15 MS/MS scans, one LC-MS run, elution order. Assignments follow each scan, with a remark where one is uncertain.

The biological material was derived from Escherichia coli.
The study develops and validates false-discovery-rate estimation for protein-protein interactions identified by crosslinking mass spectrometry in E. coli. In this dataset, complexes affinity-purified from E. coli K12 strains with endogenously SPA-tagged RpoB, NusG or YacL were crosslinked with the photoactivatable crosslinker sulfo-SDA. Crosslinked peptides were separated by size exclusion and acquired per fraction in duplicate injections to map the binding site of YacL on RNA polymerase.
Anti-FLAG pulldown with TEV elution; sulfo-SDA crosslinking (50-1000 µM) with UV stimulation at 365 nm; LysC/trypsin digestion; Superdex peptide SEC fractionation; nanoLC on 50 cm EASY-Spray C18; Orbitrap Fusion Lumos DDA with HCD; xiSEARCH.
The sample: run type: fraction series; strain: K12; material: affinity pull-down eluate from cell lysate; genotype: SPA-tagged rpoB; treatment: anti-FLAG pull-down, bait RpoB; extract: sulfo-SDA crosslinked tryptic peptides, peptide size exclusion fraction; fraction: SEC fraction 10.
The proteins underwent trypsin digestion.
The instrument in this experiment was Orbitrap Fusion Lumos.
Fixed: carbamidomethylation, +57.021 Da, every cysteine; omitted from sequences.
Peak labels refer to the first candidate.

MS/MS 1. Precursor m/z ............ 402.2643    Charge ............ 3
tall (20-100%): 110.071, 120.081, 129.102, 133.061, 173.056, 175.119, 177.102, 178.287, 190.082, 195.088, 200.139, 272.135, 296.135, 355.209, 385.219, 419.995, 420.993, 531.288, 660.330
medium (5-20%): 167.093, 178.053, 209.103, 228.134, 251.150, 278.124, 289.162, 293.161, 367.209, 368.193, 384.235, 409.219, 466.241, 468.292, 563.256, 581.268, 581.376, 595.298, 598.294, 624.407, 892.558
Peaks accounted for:
| m/z | ion |
|---|---|
| 355.21 | y3 |
| 468.29 | y4 |
| 581.38 | y5 |
| 892.56 | y8 |
| 624.41 | b6 |
| 129.10 | y1-18 |
| 200.14 | y2-18 |
| 110.07 | H immonium |
Peptide call: IAKPTLIIHAK, good
Error: +0.6 ppm
Intensity explained: 18%
Bonds covered: 4 of 10

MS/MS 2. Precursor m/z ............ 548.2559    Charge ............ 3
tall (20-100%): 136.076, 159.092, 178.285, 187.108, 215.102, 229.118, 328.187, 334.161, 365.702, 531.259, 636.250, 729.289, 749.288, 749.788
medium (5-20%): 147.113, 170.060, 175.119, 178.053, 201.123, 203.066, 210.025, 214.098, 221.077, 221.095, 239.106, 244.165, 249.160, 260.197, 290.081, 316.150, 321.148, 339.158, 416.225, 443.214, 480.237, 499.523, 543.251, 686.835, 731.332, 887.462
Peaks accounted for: no assignments
Peptide call: no reliable match

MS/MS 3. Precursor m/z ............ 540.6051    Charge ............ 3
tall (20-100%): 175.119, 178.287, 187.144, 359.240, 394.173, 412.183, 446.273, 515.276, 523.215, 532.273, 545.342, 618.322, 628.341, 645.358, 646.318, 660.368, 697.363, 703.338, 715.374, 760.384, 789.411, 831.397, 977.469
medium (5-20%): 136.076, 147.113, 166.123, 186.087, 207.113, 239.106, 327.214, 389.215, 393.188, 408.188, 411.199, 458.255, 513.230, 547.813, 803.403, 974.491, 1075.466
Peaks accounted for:
| m/z | ion |
|---|---|
| 175.12 | y1 |
| 359.24 | y3 |
| 446.27 | y4 |
| 545.34 | y5 |
| 660.37 | y6 |
| 789.41 | y7 |
| 974.49 | y9 |
| 327.21 | b3 |
| 458.26 | b4 |
| 515.28 | b5 |
| 646.32 | b6 |
| 703.34 | b7 |
| 831.40 | b8 |
| 1075.47 | b10 |
| 618.32 | a6 |
| 803.40 | a8 |
| 186.09 | int(GQ) |
Peptide call: RVAMGMGQEDVSALR, firm
Error: +0.9 ppm
Intensity explained: 55%
Bonds covered: 11 of 14

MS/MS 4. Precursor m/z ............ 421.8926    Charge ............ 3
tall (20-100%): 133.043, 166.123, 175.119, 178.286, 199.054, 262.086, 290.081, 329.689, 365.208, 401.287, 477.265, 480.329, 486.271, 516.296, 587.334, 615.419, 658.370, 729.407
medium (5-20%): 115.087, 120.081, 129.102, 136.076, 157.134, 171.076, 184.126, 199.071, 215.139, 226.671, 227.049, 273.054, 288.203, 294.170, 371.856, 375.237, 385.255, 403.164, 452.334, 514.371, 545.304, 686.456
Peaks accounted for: no assignments
Peptide call: unidentified

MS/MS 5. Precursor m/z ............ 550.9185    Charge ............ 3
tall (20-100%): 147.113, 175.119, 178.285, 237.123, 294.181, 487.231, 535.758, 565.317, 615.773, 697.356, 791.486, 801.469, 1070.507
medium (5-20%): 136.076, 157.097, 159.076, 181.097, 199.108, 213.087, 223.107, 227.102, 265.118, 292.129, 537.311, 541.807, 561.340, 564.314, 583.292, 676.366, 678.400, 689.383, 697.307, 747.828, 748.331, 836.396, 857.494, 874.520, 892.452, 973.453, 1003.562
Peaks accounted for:
| m/z | ion |
|---|---|
| 147.11 | y1 |
| 294.18 | y2 |
| 561.34 | y5 |
| 676.37 | y6 |
| 836.40 | y7 |
| 973.45 | y8 |
| 487.23 | y8^2 |
| 1070.51 | y9 |
| 535.76 | y9^2 |
| 615.77 | y10^2 |
| 697.31 | y11^2 |
| 747.83 | y12^2 |
| 157.10 | b2 |
| 136.08 | Y immonium |
| 748.33 | y12^2 13C |
Peptide call: GVTYCPHCDGPLFK, firm
Error: +0.4 ppm
Intensity explained: 41%
Bonds covered: 10 of 13

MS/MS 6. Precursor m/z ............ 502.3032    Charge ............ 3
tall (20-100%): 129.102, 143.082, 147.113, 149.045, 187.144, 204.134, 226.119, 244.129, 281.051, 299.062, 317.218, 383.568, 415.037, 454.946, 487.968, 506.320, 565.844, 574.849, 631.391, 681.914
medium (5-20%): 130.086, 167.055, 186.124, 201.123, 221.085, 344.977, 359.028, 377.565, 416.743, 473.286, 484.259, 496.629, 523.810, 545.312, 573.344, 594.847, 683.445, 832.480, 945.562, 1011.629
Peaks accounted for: no assignments
Peptide call: no peptide assigned

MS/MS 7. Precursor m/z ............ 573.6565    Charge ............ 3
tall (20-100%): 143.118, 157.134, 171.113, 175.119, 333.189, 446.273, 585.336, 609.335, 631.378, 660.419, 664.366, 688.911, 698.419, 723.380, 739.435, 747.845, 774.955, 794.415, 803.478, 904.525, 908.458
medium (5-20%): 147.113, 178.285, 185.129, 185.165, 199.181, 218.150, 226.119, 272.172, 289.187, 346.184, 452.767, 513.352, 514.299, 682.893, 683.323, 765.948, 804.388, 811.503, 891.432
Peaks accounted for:
| m/z | ion |
|---|---|
| 175.12 | y1 |
| 333.19 | y3 |
| 446.27 | y4 |
| 609.34 | y5 |
| 723.38 | y6 |
| 794.42 | y7 |
| 908.46 | y8 |
| 514.30 | b5 |
| 585.34 | b6 |
| 698.42 | b7 |
| 811.50 | b8 |
| 891.43 | y8-17 |
Peptide call: KASQVAILNANYIASR, firm
Error: +0.1 ppm
Intensity explained: 35%
Bonds covered: 10 of 15

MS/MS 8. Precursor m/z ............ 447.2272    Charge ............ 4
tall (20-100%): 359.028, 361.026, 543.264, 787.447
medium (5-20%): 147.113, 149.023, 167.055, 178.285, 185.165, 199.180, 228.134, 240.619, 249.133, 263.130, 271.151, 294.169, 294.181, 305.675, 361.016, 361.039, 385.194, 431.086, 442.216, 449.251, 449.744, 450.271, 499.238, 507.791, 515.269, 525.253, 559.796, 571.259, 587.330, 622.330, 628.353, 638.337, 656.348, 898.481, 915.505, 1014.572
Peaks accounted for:
| m/z | ion |
|---|---|
| 147.11 | y1 |
| 559.80 | y9^2 |
| 271.15 | b3 |
| 571.26 | b6 |
| 543.26 | a6 |
Peptide call: GGRDQGPPDLDDIFRK, good
Error: -0.5 ppm
Intensity explained: 12%
Bonds covered: 4 of 15

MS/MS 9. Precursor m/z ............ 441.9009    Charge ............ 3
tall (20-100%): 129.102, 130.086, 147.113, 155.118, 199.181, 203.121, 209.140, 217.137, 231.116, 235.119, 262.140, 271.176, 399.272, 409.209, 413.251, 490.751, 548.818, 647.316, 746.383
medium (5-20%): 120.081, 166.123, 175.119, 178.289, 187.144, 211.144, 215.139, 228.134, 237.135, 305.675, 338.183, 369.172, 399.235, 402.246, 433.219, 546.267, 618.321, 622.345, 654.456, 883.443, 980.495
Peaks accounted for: no assignments
Peptide call: no peptide assigned

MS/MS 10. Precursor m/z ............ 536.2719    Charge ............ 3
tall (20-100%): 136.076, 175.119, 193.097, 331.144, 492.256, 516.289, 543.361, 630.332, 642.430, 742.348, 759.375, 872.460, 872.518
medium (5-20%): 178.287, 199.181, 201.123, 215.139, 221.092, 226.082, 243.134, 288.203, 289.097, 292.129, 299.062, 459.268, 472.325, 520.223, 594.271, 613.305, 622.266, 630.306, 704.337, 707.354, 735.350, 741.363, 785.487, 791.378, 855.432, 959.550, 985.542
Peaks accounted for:
| m/z | ion |
|---|---|
| 175.12 | y1 |
| 288.20 | y2 |
| 459.27 | y4 |
| 516.29 | y5 |
| 630.33 | y6 |
| 759.38 | y7 |
| 872.46 | y8 |
| 985.54 | y9 |
| 221.09 | b2 |
| 292.13 | b3 |
| 622.27 | b6 |
| 735.35 | b7 |
| 613.31 | y6-17 |
| 741.36 | y7-18 |
| 742.35 | y7-17 |
| 855.43 | y8-17 |
| 193.10 | a2 |
| 594.27 | a6 |
| 707.35 | a7 |
| 215.14 | int(LE-28) |
| 243.13 | int(LE) |
| 289.10 | int(ACG) |
| 331.14 | int(CGL) |
| 136.08 | Y immonium |
Peptide call: GYACGLLLENGGNLR, firm
Error: +0.3 ppm
Intensity explained: 70%
Bonds covered: 10 of 14

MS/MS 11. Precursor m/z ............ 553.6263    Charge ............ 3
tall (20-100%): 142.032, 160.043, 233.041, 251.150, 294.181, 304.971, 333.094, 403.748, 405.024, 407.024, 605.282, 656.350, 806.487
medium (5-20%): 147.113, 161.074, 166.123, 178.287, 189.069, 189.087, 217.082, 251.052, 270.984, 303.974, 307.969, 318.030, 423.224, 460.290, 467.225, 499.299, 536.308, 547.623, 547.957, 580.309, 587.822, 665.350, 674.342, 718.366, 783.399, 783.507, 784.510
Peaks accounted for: no assignments
Peptide call: none found

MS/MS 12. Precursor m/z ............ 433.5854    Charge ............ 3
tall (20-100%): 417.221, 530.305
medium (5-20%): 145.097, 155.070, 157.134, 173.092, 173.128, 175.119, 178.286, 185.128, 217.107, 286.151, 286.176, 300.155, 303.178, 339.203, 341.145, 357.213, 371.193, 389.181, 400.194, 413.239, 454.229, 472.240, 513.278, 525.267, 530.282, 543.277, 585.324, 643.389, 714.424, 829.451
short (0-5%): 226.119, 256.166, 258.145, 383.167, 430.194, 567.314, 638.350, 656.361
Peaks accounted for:
| m/z | ion |
|---|---|
| 175.12 | y1 |
| 303.18 | y2 |
| 417.22 | y3 |
| 530.31 | y4 |
| 643.39 | y5 |
| 714.42 | y6 |
| 829.45 | y7 |
| 173.09 | b2 |
| 286.18 | b3 |
| 357.21 | b4 |
| 585.32 | b6 |
| 656.36 | b7 |
| 286.15 | y2-17 |
| 400.19 | y3-17 |
| 513.28 | y4-17 |
| 339.20 | b4-18 |
| 567.31 | b6-18 |
| 638.35 | b7-18 |
| 145.10 | a2 |
| 157.13 | int(AL-28) |
| 185.13 | int(AL) |
| 256.17 | int(ALA) |
| 300.16 | int(AID) |
| 371.19 | int(AIDA) |
| 413.24 | int(LAID) |
Peptide call: TALAIDAIINQR, firm
Error: -0.8 ppm
Intensity explained: 77%
Bonds covered: 10 of 11

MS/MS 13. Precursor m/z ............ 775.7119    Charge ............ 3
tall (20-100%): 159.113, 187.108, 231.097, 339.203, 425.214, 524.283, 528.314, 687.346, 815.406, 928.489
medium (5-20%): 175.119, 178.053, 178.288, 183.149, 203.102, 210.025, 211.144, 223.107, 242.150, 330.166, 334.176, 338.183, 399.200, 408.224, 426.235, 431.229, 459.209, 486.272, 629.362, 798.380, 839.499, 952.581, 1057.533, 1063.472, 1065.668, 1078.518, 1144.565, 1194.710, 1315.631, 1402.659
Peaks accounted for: no assignments
Peptide call: unassigned

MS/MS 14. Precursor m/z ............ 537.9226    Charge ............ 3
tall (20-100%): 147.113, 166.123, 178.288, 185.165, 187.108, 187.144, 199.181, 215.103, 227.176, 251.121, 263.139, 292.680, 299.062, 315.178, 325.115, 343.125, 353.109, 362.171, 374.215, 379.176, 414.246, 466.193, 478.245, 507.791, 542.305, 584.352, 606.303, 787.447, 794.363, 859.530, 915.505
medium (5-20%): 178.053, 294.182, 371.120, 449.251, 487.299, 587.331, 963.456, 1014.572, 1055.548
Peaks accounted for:
| m/z | ion |
|---|---|
| 379.18 | y3 |
| 478.25 | y4 |
| 606.30 | y5 |
| 963.46 | y8 |
| 215.10 | b2 |
| 362.17 | b3 |
| 315.18 | y3-64 |
| 414.25 | y4-64 |
| 542.31 | y5-64 |
| 1055.55 | y10-64 |
| 187.11 | a2 |
Peptide call: DVFMGVDELQVGM[Oxidation]R, good
Error: +1.7 ppm
Intensity explained: 33%
Bonds covered: 6 of 13

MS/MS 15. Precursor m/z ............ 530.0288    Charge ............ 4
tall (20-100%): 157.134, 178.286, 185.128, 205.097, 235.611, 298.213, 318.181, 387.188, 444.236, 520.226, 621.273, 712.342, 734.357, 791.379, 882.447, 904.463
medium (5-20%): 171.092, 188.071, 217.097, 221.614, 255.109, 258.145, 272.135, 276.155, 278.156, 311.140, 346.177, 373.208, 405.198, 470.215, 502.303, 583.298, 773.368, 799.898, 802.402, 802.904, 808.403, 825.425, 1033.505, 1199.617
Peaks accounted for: no assignments
Peptide call: not identified